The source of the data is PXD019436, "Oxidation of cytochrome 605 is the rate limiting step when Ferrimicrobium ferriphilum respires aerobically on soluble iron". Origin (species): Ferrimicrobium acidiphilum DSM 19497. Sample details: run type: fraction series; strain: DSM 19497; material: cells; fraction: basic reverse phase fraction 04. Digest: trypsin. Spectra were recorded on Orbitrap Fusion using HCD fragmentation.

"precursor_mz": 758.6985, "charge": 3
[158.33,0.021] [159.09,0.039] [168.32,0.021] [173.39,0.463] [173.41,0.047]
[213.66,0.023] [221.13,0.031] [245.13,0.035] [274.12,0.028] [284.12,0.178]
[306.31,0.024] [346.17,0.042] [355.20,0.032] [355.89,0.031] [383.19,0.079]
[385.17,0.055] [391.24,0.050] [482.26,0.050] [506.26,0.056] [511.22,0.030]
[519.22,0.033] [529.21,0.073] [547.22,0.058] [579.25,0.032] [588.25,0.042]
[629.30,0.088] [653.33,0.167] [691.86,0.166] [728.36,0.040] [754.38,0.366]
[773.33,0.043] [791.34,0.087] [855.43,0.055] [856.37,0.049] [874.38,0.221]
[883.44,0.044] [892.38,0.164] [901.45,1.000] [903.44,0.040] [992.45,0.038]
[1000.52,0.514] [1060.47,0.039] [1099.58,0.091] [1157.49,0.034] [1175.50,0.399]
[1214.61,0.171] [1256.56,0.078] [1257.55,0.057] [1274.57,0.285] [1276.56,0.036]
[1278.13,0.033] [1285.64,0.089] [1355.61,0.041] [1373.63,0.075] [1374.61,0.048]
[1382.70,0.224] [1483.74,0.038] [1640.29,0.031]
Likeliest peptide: WSN[+0.9840]GTPFTPADVVFTFDMLK, probability 0.95
Theoretical neutral mass: 2273.0715 Da
Mass error: +1.0 ppm
Explained intensity: 82%
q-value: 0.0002
Protein: Oligopeptide-binding protein AppA (appA2, A0A0D8FSY8)
Location: 122-141
Taxon: Ferrimicrobium acidiphilum
Order taken from the database: W1-S2, N3-T5, P6-F7, M18-K20
Fragment matches:
mz,ion
159.09,imm(W)
245.13,int. PF
274.12,b2
284.12,int. PAD
346.17,int. TPF
383.19,int. PADV
385.17,int. TPAD
391.24,y3
482.26,int. PADVV
506.26,y4
519.22,a5
529.21,b5-18
547.22,b5
629.30,int. PFTPAD
653.33,y5
691.86,y12^2+
754.38,y6
773.33,b7-18
791.34,b7
855.43,y15-18^2+
874.38,b8-18
883.44,y7-18
892.38,b8
901.45,y7
1000.52,y8
1060.47,b10
1099.58,y9
1157.49,b11-18
1175.50,b11
1214.61,y10
1256.56,b12-18
1257.55,b12-17
1274.57,b12
1285.64,y11
1373.63,b13
1382.70,y12
1483.74,y13